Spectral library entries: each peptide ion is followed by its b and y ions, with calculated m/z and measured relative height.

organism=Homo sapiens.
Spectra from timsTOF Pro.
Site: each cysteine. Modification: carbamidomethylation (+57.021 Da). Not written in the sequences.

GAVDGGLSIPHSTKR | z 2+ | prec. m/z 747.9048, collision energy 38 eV
<peaks>
[343.16,189] b4
[400.18,37] b5
[404.26,252] y3
[457.20,196] b6
[491.29,326] y4
[570.29,418] b7
[628.35,226] y5
[657.32,196] b8
[725.41,999] y6
[770.40,92] b9
[838.49,266] y7
[925.52,296] y8
[1004.52,130] b11
[1038.61,37] y9
[1091.55,107] b12
[1095.63,104] y10
[1152.65,166] y11
[1267.68,185] y12
</peaks>

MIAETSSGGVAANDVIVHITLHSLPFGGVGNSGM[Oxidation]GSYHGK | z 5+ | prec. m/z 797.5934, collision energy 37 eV
<peaks>
[204.13,158] y2
[245.13,245] b2
[316.17,456] b3
[341.19,451] y3
[398.18,136] y7(2+)
[445.21,241] b4
[470.20,390] y9(2+)
[504.26,171] y4
[546.26,44] b5
[555.74,372] y11(2+)
[591.29,259] y5
[605.27,206] y12(2+)
[633.29,232] b6
[648.31,517] y6
[662.29,110] y14(2+)
[720.32,44] b7
[777.34,438] b8
[784.35,999] y16(2+)
[795.35,337] y7
[834.37,92] b9
[852.37,381] y8
[884.41,276] y18(2+)
[933.43,162] b10
[939.40,215] y9
[1004.47,285] b11
[1009.48,267] y20(2+)
[1053.44,188] y10
[1060.00,241] y21(2+)
[1075.51,123] b12
[1110.46,110] y11
[1116.55,228] y22(2+)
[1185.08,96] y23(2+)
[1266.55,44] y13
[1291.15,110] y25(2+)
[1455.22,210] y28(2+)
[1567.70,92] y16
</peaks>

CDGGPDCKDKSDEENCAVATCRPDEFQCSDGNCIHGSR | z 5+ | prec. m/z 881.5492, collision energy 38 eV
<peaks>
[319.17,227] y3
[333.09,319] b3
[450.71,999] y8(2+)
[456.23,84] y4
[508.22,285] y9(2+)
[551.74,579] y10(2+)
[569.32,201] y5
[729.35,193] y6
[732.77,378] b13(2+)
[762.22,185] b7
[797.29,353] b14(2+)
[833.84,210] y14(2+)
[1005.34,420] b9
[1102.47,84] y10
[1148.47,789] y19(2+)
</peaks>